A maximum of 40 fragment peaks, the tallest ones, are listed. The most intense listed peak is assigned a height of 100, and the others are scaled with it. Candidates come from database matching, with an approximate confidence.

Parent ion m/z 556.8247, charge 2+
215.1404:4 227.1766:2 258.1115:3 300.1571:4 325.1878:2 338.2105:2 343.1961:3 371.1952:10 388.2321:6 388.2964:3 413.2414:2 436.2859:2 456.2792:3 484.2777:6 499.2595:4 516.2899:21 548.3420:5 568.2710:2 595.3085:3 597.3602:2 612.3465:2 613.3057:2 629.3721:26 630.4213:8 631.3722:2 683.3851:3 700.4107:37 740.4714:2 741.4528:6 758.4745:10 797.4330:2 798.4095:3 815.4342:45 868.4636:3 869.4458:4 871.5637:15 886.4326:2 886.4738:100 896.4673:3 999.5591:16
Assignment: LLADALQNVR
Match probability: 99%
Molecular formula: C48H85N15O15 | Calculated mass: 1111.6350 Da | Precursor error: -0.1 ppm | Matched intensity: 79% | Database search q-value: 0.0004 | Order taken from the database: N8-R10
Assignments: 227.1766 b2, 300.1571 int(LAD), 371.1952 int(LADA), 388.2321 y3, 413.2414 b4, 456.2792 a5, 484.2777 b5, 499.2595 y4-NH3, 516.2899 y4, 597.3602 b6, 612.3465 y5-NH3, 629.3721 y5, 683.3851 y6-NH3, 700.4107 y6, 797.4330 y7-H2O, 798.4095 y7-NH3, 815.4342 y7, 868.4636 y8-H2O, 869.4458 y8-NH3, 886.4738 y8, 999.5591 y9

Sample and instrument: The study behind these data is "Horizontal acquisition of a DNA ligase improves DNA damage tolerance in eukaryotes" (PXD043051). Material from Adineta vaga was analysed. The sample: material: whole animal soluble protein extract. Digestion enzyme: trypsin. The peptides were measured on timsTOF Pro.